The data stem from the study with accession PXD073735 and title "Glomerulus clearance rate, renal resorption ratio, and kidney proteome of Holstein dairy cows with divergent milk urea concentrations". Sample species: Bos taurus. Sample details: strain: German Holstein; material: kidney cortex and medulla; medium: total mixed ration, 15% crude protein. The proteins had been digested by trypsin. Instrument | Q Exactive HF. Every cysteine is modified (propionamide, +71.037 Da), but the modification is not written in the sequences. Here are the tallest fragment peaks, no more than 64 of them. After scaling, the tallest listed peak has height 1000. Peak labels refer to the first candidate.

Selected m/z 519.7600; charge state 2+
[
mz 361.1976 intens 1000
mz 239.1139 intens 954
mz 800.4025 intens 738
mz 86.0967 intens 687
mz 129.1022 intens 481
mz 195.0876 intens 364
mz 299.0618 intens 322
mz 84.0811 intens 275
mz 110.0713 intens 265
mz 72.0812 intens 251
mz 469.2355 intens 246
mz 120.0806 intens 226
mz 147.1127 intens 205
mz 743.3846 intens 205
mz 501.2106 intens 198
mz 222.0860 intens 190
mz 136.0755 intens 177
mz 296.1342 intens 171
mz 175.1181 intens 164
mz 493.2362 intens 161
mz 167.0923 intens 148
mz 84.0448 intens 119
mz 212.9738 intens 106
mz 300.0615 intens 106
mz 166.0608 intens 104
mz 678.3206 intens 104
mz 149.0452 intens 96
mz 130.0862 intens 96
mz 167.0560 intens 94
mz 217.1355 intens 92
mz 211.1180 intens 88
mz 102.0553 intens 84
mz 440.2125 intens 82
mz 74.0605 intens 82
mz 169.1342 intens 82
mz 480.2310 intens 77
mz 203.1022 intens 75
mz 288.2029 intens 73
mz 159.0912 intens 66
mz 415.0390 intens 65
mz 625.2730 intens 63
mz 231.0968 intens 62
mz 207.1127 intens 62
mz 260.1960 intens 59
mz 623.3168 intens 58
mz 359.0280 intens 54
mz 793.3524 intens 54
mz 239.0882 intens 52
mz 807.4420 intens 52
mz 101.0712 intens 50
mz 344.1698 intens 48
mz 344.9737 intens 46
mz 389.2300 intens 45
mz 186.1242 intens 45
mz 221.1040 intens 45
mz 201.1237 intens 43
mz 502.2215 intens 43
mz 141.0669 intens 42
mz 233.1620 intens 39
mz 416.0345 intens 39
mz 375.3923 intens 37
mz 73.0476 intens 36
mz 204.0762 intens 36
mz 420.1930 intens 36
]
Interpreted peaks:
y1 +R 175.1181
y2 +W 361.1976
y6 743.3846
y7 +G 800.4025
y8++ +H 469.2355
b2 +TH 239.1139
b3 +G 296.1342
b7 678.3206
y2-NH3 344.1698
b2-H2O 221.1040
a1 74.0605
a2 211.1180
internal-HG-CO 167.0923
internal-HG 195.0876
imm L/I 86.0967
imm H 110.0713
imm W 159.0912
Assignment: THGPLGDWR, 0.99
Mods: none
Precursor error: +1.1 ppm
Bonds covered: 5 of 8
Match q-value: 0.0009
Source protein: Delta-1-pyrroline-5-carboxylate dehydrogenase, mitochondrial (ALDH4A1, A7YWE4)
Location: 550-558
Taxon: Bos taurus
Residues the ladder does not order: P4-D7